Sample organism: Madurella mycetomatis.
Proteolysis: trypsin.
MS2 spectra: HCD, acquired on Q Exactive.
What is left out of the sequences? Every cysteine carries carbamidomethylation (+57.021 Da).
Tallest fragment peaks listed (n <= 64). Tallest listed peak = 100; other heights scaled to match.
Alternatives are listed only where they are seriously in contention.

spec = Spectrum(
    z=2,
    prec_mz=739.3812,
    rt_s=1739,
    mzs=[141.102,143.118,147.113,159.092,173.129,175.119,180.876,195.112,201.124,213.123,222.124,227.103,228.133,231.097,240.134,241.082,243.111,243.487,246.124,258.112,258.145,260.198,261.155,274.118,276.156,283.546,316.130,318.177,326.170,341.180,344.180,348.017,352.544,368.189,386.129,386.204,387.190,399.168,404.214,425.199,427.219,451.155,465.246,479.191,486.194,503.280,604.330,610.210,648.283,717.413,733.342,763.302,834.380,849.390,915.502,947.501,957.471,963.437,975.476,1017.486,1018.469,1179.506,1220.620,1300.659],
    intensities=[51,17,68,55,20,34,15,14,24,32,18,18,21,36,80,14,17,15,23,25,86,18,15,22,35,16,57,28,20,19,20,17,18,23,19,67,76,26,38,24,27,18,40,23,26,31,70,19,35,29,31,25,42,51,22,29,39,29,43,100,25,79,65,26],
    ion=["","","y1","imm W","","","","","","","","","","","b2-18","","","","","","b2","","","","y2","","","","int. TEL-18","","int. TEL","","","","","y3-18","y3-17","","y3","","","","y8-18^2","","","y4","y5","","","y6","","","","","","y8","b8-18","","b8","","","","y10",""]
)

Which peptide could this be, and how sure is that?
KESWTELTVQEK
Conf.: very high